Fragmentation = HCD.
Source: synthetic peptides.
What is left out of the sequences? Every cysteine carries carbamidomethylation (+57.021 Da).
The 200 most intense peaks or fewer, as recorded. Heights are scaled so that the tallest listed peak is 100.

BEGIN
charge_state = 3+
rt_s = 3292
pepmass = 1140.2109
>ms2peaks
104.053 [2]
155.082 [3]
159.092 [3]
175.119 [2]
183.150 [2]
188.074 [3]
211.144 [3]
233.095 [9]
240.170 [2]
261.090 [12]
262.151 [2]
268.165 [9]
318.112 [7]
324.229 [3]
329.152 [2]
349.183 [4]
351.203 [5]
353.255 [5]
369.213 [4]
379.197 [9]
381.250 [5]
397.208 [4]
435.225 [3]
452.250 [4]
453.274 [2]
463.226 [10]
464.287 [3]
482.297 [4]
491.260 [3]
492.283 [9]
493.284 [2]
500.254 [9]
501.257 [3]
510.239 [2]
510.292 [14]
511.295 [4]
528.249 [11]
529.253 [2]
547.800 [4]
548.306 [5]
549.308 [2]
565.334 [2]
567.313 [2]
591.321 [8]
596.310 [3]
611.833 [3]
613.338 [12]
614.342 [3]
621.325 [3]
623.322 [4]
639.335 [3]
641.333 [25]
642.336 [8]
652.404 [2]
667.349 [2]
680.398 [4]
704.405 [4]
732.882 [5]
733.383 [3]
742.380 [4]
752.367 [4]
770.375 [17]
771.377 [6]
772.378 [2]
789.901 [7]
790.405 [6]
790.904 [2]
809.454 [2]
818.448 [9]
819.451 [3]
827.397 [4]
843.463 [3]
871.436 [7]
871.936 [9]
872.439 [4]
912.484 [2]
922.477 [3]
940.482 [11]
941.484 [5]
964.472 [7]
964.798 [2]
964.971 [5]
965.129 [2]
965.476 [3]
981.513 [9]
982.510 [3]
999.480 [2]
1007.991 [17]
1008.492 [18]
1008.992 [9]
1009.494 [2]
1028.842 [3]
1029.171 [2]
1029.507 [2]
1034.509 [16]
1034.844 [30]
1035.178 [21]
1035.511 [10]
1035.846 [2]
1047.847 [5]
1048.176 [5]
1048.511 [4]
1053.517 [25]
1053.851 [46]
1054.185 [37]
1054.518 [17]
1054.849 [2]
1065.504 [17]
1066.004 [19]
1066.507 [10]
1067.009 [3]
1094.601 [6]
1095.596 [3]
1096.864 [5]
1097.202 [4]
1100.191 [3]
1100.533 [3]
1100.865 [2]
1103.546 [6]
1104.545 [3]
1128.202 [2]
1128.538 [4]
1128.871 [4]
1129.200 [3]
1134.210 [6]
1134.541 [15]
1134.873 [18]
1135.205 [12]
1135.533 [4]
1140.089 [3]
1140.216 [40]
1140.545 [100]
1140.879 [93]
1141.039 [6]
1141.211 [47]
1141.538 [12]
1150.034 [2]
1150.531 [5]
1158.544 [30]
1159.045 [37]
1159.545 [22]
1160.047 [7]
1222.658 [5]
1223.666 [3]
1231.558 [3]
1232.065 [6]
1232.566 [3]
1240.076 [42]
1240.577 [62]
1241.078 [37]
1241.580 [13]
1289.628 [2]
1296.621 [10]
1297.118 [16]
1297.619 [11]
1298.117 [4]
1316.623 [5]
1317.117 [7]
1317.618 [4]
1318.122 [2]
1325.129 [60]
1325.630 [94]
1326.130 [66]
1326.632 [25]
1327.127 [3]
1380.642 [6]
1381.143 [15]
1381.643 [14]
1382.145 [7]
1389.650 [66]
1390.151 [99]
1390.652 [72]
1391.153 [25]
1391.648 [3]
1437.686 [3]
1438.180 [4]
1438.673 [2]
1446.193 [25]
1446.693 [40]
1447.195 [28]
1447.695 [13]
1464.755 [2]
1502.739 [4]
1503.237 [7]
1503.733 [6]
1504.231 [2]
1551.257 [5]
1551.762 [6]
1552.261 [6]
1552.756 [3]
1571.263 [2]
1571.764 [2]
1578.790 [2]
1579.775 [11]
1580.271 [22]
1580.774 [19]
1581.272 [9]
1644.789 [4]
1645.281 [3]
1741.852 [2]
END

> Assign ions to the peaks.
[(175.12, "y1 +R"), (262.15, "y2 +S"), (349.18, "y3 +S"), (463.23, "y4 +N"), (591.32, "y5 +K"), (704.41, "y6 +L"), (818.45, "y7 +N"), (981.51, "y8 +Y"), (491.26, "y8++"), (1094.60, "y9 +L"), (547.80, "y9++"), (1222.66, "y10 +Q"), (611.83, "y10++"), (1464.76, "y12 +NQ"), (732.88, "y12++"), (1578.79, "y13 +N"), (789.90, "y13++"), (1741.85, "y14 +Y"), (871.44, "y14++"), (964.47, "y15++ +W"), (1007.99, "y16++ +S"), (1065.50, "y17++ +D"), (1158.54, "y18++ +W"), (1240.08, "y19++ +Y"), (1296.62, "y20++ +L"), (1325.13, "y21++ +G"), (1389.65, "y22++ +E"), (1446.19, "y23++ +L"), (1502.74, "y24++ +L"), (1551.26, "y25++ +P"), (1034.51, "y25+++"), (1579.78, "y26++ +G"), (1053.52, "y26+++"), (261.09, "b2 +ME"), (318.11, "b3 +G"), (528.25, "b5 +PL"), (641.33, "b6 +L"), (770.38, "b7 +E"), (827.40, "b8 +G"), (940.48, "b9 +L"), (1103.55, "b10 +Y"), (1289.63, "b11 +W"), (667.35, "y11-NH3++"), (999.48, "y16-NH3++"), (1150.03, "y18-NH3++"), (1231.56, "y19-NH3++"), (1316.62, "y21-NH3++"), (1380.64, "y22-H2O++"), (1381.14, "y22-NH3++"), (1437.69, "y23-NH3++"), (1571.26, "y26-NH3++"), (510.24, "b5-H2O"), (623.32, "b6-H2O"), (752.37, "b7-H2O"), (922.48, "b9-H2O"), (233.10, "a2"), (500.25, "a5"), (613.34, "a6"), (742.38, "a7"), (912.48, "a9"), (1134.21, "parent-H2O+++"), (1134.54, "parent-NH3+++"), (1140.22, "parent+++"), (155.08, "internal-GP"), (183.15, "internal-PL-CO"), (211.14, "internal-PL"), (268.17, "internal-GPL"), (324.23, "internal-PLL"), (381.25, "internal-GPLL"), (397.21, "internal-EGPL"), (453.27, "internal-PLLE"), (510.29, "internal-PLLEG"), (104.05, "imm. M"), (159.09, "imm. W"), (501.26, "a5 M+1"), (511.30, "internal-PLLEG M+1"), (529.25, "b5 M+1"), (548.31, "y9++ M+1"), (614.34, "a6 M+1"), (642.34, "b6 M+1"), (733.38, "y12++ M+1"), (771.38, "b7 M+1"), (772.38, "b7 M+2"), (790.41, "y13++ M+1"), (790.90, "y13++ M+2"), (819.45, "y7 M+1"), (871.94, "y14++ M+1"), (872.44, "y14++ M+2"), (941.48, "b9 M+1"), (964.97, "y15++ M+1"), (965.48, "y15++ M+2"), (982.51, "y8 M+1"), (1008.49, "y16++ M+1"), (1008.99, "y16++ M+2"), (1009.49, "y16++ M+3"), (1034.84, "y25+++ M+1"), (1035.18, "y25+++ M+2"), (1035.51, "y25+++ M+3"), (1053.85, "y26+++ M+1"), (1054.19, "y26+++ M+2"), (1054.52, "y26+++ M+3"), (1066.00, "y17++ M+1"), (1066.51, "y17++ M+2"), (1067.01, "y17++ M+3"), (1095.60, "y9 M+1"), (1104.55, "b10 M+1"), (1134.87, "parent-NH3+++ M+1"), (1135.21, "parent-NH3+++ M+2"), (1135.53, "parent-NH3+++ M+3"), (1140.55, "parent+++ M+1"), (1140.88, "parent+++ M+2"), (1141.21, "parent+++ M+3"), (1150.53, "y18-NH3++ M+1"), (1159.05, "y18++ M+1"), (1159.55, "y18++ M+2"), (1160.05, "y18++ M+3"), (1223.67, "y10 M+1"), (1232.07, "y19-NH3++ M+1"), (1232.57, "y19-NH3++ M+2"), (1240.58, "y19++ M+1"), (1241.08, "y19++ M+2"), (1241.58, "y19++ M+3"), (1297.12, "y20++ M+1"), (1297.62, "y20++ M+2"), (1298.12, "y20++ M+3"), (1317.12, "y21-NH3++ M+1"), (1317.62, "y21-NH3++ M+2"), (1318.12, "y21-NH3++ M+3"), (1325.63, "y21++ M+1"), (1326.13, "y21++ M+2"), (1326.63, "y21++ M+3"), (1381.64, "y22-NH3++ M+1"), (1382.15, "y22-NH3++ M+2"), (1390.15, "y22++ M+1"), (1390.65, "y22++ M+2"), (1391.15, "y22++ M+3"), (1438.18, "y23-NH3++ M+1"), (1438.67, "y23-NH3++ M+2"), (1446.69, "y23++ M+1"), (1447.20, "y23++ M+2"), (1447.70, "y23++ M+3"), (1503.24, "y24++ M+1"), (1503.73, "y24++ M+2"), (1504.23, "y24++ M+3"), (1551.76, "y25++ M+1"), (1552.26, "y25++ M+2"), (1552.76, "y25++ M+3"), (1571.76, "y26-NH3++ M+1"), (1580.27, "y26++ M+1"), (1580.77, "y26++ M+2"), (1581.27, "y26++ M+3")]

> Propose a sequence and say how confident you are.
MEGPLLEGLYWDSWYNNQQLYNLKNSSR [99%]